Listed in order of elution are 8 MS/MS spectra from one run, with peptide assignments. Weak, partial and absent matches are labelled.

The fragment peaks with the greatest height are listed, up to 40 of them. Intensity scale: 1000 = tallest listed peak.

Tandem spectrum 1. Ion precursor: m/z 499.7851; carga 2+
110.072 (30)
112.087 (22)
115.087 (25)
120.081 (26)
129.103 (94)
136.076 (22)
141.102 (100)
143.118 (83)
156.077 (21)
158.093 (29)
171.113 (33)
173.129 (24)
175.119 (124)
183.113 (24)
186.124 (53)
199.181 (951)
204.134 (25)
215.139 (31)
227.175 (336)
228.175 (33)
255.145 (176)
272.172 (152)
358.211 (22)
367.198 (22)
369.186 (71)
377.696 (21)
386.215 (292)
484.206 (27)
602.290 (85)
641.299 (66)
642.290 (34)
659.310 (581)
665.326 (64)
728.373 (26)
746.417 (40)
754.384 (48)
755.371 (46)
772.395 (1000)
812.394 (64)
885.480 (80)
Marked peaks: [(175.119, "y1+ +R"), (272.172, "y2+ +P"), (386.215, "y3+ +N"), (602.290, "y5+ +TD"), (659.310, "y6+ +G"), (772.395, "y7+ +I"), (885.480, "y8+ +I"), (227.175, "b2+ +II"), (158.093, "y1-NH3+"), (255.145, "y2-NH3+"), (369.186, "y3-NH3+"), (641.299, "y6-H2O+"), (642.290, "y6-NH3+"), (754.384, "y7-H2O+"), (755.371, "y7-NH3+"), (377.696, "y7-H2O++"), (199.181, "a2+"), (143.118, "internal-IG-CO"), (171.113, "internal-IG"), (112.087, "immonium R-NH3")]
Proposed peptides:
1. IIIGTDNPR	0.99
Modified residues: none
Monoisotopic mass: 997.5556 Da
Explained intensity: 85%
Observed mass: 997.556 Da
Stretches of unproven order: T5-D6

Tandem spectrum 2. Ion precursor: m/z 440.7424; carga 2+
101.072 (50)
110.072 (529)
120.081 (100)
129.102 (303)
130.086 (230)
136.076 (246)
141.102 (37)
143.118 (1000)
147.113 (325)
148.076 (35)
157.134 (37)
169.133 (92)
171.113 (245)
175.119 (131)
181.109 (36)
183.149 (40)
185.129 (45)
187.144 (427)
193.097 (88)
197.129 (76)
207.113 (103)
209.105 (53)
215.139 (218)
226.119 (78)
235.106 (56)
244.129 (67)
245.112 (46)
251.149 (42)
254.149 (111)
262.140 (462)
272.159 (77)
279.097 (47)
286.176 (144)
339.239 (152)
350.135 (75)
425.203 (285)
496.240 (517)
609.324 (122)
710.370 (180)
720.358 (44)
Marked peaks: [(147.113, "y1+ +K"), (262.140, "y2+ +D"), (425.203, "y3+ +Y"), (496.240, "y4+ +A"), (609.324, "y5+ +I"), (710.370, "y6+ +T"), (171.113, "b2+ +GL"), (272.159, "b3+ +T"), (129.102, "y1-H2O+"), (130.086, "y1-NH3+"), (244.129, "y2-H2O+"), (245.112, "y2-NH3+"), (254.149, "b3-H2O+"), (143.118, "a2+"), (157.134, "internal-IA-CO"), (185.129, "internal-IA"), (187.144, "internal-LT-CO"), (197.129, "internal-LT-H2O"), (207.113, "internal-AY-CO"), (215.139, "internal-LT"), (235.106, "internal-AY"), (279.097, "internal-YD"), (286.176, "internal-TIA"), (350.135, "internal-AYD"), (136.076, "immonium Y")]
Proposed peptides:
1. GLTIAYDK	0.98
Modified residues: none
Monoisotopic mass: 879.4702 Da
Explained intensity: 78%
Observed mass: 879.470 Da
Stretches of unproven order: G1-L2

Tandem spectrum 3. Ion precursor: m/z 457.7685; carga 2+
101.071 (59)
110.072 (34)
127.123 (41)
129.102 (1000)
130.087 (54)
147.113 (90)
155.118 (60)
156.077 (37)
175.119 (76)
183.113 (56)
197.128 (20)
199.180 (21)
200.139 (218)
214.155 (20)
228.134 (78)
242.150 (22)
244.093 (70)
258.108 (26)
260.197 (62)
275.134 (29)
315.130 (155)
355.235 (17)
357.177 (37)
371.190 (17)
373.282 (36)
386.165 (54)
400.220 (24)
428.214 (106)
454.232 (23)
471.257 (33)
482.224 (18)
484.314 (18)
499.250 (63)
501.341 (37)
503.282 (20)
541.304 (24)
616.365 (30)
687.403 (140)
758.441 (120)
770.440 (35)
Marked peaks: [(147.113, "y1+ +K"), (260.197, "y2+ +L"), (373.282, "y3+ +L"), (315.130, "b3+ +QGE"), (386.165, "b4+ +A"), (129.102, "y1-H2O+"), (130.087, "y1-NH3+"), (101.071, "a1+")]
Proposed peptides:
1. QGEAVGLLK	0.80
Observed mass: 913.522 Da

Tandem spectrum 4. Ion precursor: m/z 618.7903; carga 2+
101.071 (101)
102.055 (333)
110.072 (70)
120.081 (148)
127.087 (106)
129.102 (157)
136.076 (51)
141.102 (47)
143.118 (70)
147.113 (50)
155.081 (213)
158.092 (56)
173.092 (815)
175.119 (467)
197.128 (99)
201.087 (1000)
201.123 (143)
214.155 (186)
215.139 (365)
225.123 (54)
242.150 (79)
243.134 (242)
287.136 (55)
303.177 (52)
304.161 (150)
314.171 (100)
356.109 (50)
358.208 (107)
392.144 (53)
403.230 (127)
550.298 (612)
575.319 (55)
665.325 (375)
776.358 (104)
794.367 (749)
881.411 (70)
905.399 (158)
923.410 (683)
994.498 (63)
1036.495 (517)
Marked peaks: [(175.119, "y1+ +R"), (304.161, "y2+ +E"), (403.230, "y3+ +V"), (550.298, "y4+ +F"), (794.367, "y6+ +DE"), (923.410, "y7+ +E"), (1036.495, "y8+ +I"), (201.087, "b2+ +AE"), (314.171, "b3+ +I"), (158.092, "y1-NH3+"), (287.136, "y2-NH3+"), (776.358, "y6-H2O+"), (905.399, "y7-H2O+"), (173.092, "a2+"), (215.139, "internal-EI-CO"), (225.123, "internal-EI-H2O"), (243.134, "internal-EI"), (392.144, "internal-DEF"), (102.055, "immonium E"), (120.081, "immonium F")]
Proposed peptides:
1. AEIEDEFVER	0.70
Observed mass: 1235.566 Da

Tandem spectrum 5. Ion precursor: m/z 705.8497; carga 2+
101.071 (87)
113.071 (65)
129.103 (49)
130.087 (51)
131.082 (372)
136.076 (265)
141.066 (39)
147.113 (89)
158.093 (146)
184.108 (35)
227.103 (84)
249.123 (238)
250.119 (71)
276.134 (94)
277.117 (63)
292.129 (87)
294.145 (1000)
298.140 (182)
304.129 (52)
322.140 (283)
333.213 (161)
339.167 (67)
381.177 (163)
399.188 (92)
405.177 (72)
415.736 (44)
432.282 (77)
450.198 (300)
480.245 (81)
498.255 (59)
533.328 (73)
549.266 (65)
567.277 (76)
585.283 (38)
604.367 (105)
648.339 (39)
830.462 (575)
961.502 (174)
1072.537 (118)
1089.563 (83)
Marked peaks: none
Proposed peptides: no reliable match
Observed mass: 1409.685 Da

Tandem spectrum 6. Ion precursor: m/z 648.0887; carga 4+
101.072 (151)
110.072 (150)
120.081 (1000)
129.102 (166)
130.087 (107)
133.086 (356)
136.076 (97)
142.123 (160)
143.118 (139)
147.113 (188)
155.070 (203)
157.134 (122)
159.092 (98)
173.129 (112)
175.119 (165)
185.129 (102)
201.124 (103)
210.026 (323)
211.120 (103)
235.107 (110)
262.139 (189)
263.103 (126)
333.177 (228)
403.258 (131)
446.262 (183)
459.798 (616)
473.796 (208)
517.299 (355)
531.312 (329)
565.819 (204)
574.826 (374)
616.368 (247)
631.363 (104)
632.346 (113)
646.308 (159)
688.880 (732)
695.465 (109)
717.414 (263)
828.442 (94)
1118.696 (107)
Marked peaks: none
Proposed peptides: unidentified
Observed mass: 2588.326 Da

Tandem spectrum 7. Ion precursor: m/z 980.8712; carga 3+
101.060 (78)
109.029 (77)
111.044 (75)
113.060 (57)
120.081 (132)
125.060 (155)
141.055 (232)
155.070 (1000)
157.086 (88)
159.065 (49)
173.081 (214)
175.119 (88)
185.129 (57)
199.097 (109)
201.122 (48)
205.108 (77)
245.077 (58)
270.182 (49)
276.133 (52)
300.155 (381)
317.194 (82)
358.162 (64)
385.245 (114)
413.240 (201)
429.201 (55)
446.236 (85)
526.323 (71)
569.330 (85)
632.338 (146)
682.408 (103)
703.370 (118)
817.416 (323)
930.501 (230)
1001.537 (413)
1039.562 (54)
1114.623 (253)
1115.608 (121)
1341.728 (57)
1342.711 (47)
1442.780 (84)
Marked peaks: [(175.119, "y1+ +R"), (317.194, "y3+ +AA"), (446.236, "y4+ +E"), (632.338, "y6+ +SV"), (703.370, "y7+ +A"), (817.416, "y8+ +N"), (930.501, "y9+ +L"), (1001.537, "y10+ +A"), (1114.623, "y11+ +L"), (1442.780, "y14+ +TNL"), (185.129, "b2+ +IA"), (300.155, "b3+ +D"), (413.240, "b4+ +I"), (526.323, "b5+ +I"), (682.408, "b7+ +GV"), (1039.562, "b10+ +IDE"), (385.245, "a4+"), (245.077, "internal-DE"), (270.182, "internal-IGV"), (276.133, "internal-FQ"), (358.162, "internal-IDE"), (429.201, "internal-DEIA"), (120.081, "immonium F")]
Proposed peptides:
1. IADIIGVIDEIAFQTNLLALNASVEAAR	0.99
Modified residues: none
Monoisotopic mass: 2939.5968 Da
Explained intensity: 56%
Observed mass: 2939.592 Da
Stretches of unproven order: I1-A2, G6-V7, I8-E10, I11-Q14, T15-L17, S23-V24

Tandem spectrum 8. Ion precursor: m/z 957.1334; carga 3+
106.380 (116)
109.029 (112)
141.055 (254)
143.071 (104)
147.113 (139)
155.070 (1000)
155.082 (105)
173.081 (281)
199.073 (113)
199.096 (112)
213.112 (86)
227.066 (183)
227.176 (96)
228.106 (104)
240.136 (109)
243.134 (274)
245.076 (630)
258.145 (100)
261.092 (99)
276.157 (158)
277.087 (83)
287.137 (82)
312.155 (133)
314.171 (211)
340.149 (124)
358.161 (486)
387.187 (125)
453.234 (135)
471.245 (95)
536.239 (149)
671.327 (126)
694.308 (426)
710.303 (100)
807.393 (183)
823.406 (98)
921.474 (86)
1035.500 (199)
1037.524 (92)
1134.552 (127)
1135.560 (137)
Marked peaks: none
Proposed peptides: no confident match
Observed mass: 2868.378 Da

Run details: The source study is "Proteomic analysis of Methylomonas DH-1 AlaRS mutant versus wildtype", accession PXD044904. The material is from Methylomonas sp. The study asks why a single-point mutation (L219M) in alanyl-tRNA synthetase raises lactate tolerance in the methanotroph Methylomonas sp. DH-1. Whole-cell proteomes of strains carrying wild-type AlaRS or AlaRS L219M were compared under normal growth and lactate stress. Digestion was done with trypsin. Spectra from Q Exactive Plus, fragmentation method HCD.